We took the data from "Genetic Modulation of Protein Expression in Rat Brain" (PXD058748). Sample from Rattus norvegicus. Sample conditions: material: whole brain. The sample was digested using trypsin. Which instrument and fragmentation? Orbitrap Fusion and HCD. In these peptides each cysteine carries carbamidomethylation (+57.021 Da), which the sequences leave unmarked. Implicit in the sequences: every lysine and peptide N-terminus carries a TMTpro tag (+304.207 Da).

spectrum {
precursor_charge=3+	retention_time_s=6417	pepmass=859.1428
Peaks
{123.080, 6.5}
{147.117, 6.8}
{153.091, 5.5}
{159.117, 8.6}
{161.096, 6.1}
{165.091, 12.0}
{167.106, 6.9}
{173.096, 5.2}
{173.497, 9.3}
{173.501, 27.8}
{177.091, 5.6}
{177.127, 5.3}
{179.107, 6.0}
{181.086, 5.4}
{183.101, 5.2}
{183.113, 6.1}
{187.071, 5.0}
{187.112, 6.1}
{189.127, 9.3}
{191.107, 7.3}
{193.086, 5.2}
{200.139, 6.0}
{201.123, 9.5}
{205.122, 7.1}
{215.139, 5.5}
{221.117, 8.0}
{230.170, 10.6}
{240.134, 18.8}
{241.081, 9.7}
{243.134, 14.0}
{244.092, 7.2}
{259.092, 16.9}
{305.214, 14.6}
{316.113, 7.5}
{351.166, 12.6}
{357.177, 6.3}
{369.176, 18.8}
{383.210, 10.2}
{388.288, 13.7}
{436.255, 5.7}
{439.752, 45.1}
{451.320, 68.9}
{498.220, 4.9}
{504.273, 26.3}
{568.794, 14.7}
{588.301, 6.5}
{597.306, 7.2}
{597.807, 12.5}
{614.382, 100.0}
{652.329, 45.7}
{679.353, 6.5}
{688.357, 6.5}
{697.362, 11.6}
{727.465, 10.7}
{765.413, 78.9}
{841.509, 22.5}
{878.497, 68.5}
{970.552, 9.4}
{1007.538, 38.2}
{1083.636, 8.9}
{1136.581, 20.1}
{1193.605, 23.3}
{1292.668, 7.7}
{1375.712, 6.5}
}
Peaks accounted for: y1 +K 451.320, y2 +Y 614.382, y3 +I 727.465, y4 +N 841.509, y5 +E 970.552, y6 +I 1083.636, b1 +M 436.255, b3 +TD 652.329, b4 +L 765.413, b5 +L 878.497, b6 +E 1007.538, b7 +E 1136.581, b8 +G 1193.605, b9 +V 1292.668, b10-H2O 1375.712, internal VT-H2O 183.113, internal EG 187.071, internal VT 201.123, internal LE-CO 215.139, internal EE-H2O 241.081, internal LE 243.134, internal EN 244.092, internal EE 259.092, internal EEG 316.113, internal IEN 357.177, cleaved tag 305.214
Proposed peptide: MTDLLEEGVTVIENIYK, probability 0.99
Formula: C103[13C]14H193N21[15N]4O36S
Calculated mass: 2574.4112 Da
Error: -1.8 ppm
Share of listed intensity explained: 61%
Backbone bonds with an ion: 14 of 16
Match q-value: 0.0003
From protein: Syntaxin binding protein 3 (Stxbp3, Q99PV2)